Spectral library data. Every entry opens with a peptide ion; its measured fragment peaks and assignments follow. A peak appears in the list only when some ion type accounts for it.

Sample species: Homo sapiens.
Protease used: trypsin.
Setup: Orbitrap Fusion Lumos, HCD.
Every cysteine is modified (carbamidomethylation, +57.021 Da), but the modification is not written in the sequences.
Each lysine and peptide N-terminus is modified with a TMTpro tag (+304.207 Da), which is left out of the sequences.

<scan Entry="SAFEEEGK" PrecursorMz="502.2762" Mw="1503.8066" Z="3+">
<ions>
<peak MZ="877.466" intensity="1" annotation="y5-H2O"/>
<peak MZ="868.437" intensity="28" annotation="b5"/>
<peak MZ="850.428" intensity="1" annotation="b5-H2O"/>
<peak MZ="840.442" intensity="8" annotation="a5"/>
<peak MZ="766.426" intensity="10" annotation="y4"/>
<peak MZ="748.416" intensity="4" annotation="y4-H2O"/>
<peak MZ="739.394" intensity="62" annotation="b4"/>
<peak MZ="711.399" intensity="11" annotation="a4"/>
<peak MZ="637.384" intensity="33" annotation="y3"/>
<peak MZ="619.373" intensity="14" annotation="y3-H2O"/>
<peak MZ="610.352" intensity="70" annotation="b3"/>
<peak MZ="582.357" intensity="17" annotation="a3"/>
<peak MZ="508.341" intensity="100" annotation="y2"/>
<peak MZ="490.331" intensity="2" annotation="y2-H2O"/>
<peak MZ="463.283" intensity="77" annotation="b2"/>
<peak MZ="451.320" intensity="33" annotation="y1"/>
<peak MZ="445.273" intensity="6" annotation="b2-H2O"/>
<peak MZ="435.289" intensity="8" annotation="a2"/>
<peak MZ="392.246" intensity="16" annotation="b1"/>
<peak MZ="364.251" intensity="1" annotation="a1"/>
<peak MZ="310.190" intensity="7" annotation="y3-H2O++"/>
<peak MZ="305.214" intensity="16" annotation="whole tag"/>
<peak MZ="277.118" intensity="7" annotation="internal FE"/>
<peak MZ="259.092" intensity="14" annotation="internal EE"/>
<peak MZ="254.674" intensity="13" annotation="y2++"/>
<peak MZ="249.123" intensity="2" annotation="internal FE-CO"/>
<peak MZ="241.081" intensity="27" annotation="internal EE-H2O"/>
<peak MZ="231.097" intensity="7" annotation="internal EE-CO"/>
<peak MZ="226.163" intensity="14" annotation="y1++"/>
<peak MZ="187.071" intensity="1" annotation="internal EG"/>
<peak MZ="169.061" intensity="6" annotation="internal EG-H2O"/>
<peak MZ="120.081" intensity="46" annotation="imm. F"/>
</ions>
</scan>
Confidence in the match: 0.99

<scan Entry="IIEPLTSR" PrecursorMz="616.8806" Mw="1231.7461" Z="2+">
<ions>
<peak MZ="1040.632" intensity="2" annotation="b7-H2O"/>
<peak MZ="971.608" intensity="5" annotation="b6"/>
<peak MZ="953.598" intensity="2" annotation="b6-H2O"/>
<peak MZ="870.562" intensity="15" annotation="b5"/>
<peak MZ="842.568" intensity="3" annotation="a5"/>
<peak MZ="815.461" intensity="30" annotation="y7"/>
<peak MZ="757.478" intensity="4" annotation="b4"/>
<peak MZ="702.377" intensity="9" annotation="y6"/>
<peak MZ="685.352" intensity="2" annotation="y6-NH3"/>
<peak MZ="660.425" intensity="75" annotation="b3"/>
<peak MZ="632.430" intensity="5" annotation="a3"/>
<peak MZ="607.875" intensity="16" annotation="p-H2O++"/>
<peak MZ="573.335" intensity="100" annotation="y5"/>
<peak MZ="556.309" intensity="15" annotation="y5-NH3"/>
<peak MZ="555.324" intensity="4" annotation="y5-H2O"/>
<peak MZ="531.383" intensity="31" annotation="b2"/>
<peak MZ="503.388" intensity="2" annotation="a2"/>
<peak MZ="418.299" intensity="61" annotation="b1"/>
<peak MZ="399.224" intensity="2" annotation="internal PLTS"/>
<peak MZ="390.304" intensity="25" annotation="a1"/>
<peak MZ="363.199" intensity="4" annotation="y3"/>
<peak MZ="346.172" intensity="11" annotation="y3-NH3"/>
<peak MZ="312.192" intensity="6" annotation="internal PLT"/>
<peak MZ="305.214" intensity="16" annotation="whole tag"/>
<peak MZ="294.182" intensity="3" annotation="internal PLT-H2O"/>
<peak MZ="262.151" intensity="7" annotation="y2"/>
<peak MZ="245.124" intensity="8" annotation="y2-NH3"/>
<peak MZ="175.119" intensity="24" annotation="y1"/>
<peak MZ="158.092" intensity="5" annotation="y1-NH3"/>
</ions>
</scan>
Confidence in the match: 0.99